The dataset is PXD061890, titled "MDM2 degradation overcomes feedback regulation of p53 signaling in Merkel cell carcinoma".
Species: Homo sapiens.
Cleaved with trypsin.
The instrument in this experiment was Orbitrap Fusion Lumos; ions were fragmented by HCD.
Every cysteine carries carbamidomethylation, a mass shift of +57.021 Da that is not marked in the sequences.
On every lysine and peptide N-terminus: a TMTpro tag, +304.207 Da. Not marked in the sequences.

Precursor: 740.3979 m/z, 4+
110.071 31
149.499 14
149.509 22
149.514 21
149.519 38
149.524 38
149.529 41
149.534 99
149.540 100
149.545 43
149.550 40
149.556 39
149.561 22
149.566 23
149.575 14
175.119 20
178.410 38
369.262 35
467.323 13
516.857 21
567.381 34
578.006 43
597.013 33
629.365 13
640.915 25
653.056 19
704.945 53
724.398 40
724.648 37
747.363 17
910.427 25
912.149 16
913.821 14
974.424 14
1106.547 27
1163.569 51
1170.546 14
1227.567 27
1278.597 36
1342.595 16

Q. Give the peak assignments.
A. 175.119 -> y1, 974.424 -> y8, 1170.546 -> y10, 1227.567 -> y11, 1342.595 -> y12, 369.262 -> b1^2+, 467.323 -> b3^2+, 516.857 -> b4^2+, 567.381 -> b5^2+, 640.915 -> b6^2+, 704.945 -> b7^2+, 578.006 -> b10^3+, 597.013 -> b11^3+, 629.365 -> b12^3+, 747.363 -> y7-CH4SO, 910.427 -> y8-CH4SO, 1106.547 -> y10-CH4SO, 1163.569 -> y11-CH4SO, 1278.597 -> y12-CH4SO, 724.398 -> precursor-CH4SO^4+, 110.071 -> imm. H, 724.648 -> precursor-CH4SO^4+ 13C

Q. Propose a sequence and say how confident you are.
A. KPVVTFQAHDGPVYSM[Oxidation]VSTDR - very high, 99%